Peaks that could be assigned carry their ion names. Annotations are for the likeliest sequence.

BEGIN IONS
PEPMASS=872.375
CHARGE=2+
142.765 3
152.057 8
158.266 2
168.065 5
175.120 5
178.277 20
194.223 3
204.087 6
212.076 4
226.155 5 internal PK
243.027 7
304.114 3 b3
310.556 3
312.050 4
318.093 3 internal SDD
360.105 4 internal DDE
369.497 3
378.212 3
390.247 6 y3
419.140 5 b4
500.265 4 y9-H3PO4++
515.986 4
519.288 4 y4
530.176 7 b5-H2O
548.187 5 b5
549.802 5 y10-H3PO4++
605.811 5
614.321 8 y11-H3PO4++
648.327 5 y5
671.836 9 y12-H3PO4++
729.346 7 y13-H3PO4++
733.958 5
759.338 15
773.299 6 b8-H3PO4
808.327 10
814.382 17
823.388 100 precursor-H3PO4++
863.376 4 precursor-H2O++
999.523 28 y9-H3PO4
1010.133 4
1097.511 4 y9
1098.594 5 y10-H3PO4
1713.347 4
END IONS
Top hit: TSDDEVGS(ph)PKEESRK, probability 99%
Mods: phosphorylation on S8
Calculated monoisotopic mass: 1742.7360 Da
Explained intensity: 62%
Bonds covered: 7 of 14
Residues whose order the peaks leave open: T1-D3, G7-K10, S13-K15

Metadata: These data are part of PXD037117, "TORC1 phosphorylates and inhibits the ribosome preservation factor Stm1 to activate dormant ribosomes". Species in the dataset: Saccharomyces cerevisiae and Homo sapiens. Experimental condition: extract: phosphopeptides (Fe(III)-IMAC enrichment). Mass spectrometer used: Orbitrap Fusion Lumos.